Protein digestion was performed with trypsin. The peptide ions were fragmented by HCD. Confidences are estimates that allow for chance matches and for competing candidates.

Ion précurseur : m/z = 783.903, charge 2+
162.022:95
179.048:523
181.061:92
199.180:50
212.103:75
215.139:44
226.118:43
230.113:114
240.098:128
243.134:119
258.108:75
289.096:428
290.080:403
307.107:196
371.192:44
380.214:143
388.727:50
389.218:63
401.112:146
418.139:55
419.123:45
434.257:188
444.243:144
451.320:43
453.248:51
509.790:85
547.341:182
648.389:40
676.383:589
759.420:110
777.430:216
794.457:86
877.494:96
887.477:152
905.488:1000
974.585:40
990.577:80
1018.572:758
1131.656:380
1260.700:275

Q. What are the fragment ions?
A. {"179.05": "y1", "307.11": "y2", "434.26": "b1", "547.34": "b2", "676.38": "b3", "777.43": "b4", "905.49": "b5", "1018.57": "b6", "1131.66": "b7", "1260.70": "b8", "289.10": "y2-H2O", "290.08": "y2-NH3", "418.14": "y3-H2O", "419.12": "y3-NH3", "759.42": "b4-H2O", "887.48": "b5-H2O", "648.39": "a3", "877.49": "a5", "990.58": "a6", "212.10": "int TQ-H2O", "215.14": "int LE-CO", "230.11": "int TQ", "240.10": "int EQ-H2O", "243.13": "int LE", "258.11": "int EQ", "371.19": "int LEQ"}

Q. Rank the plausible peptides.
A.
1) [TMTpro]-ELETQLLEQC[Carbamidomethyl], 99%

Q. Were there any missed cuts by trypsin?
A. Count: 0.

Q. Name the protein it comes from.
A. Actin-related protein 10 (Actr10, Q9QZB7), residues 174 to 183.

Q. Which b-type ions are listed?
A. b1, b2, b3, b4, b5, b6, b7 and b8.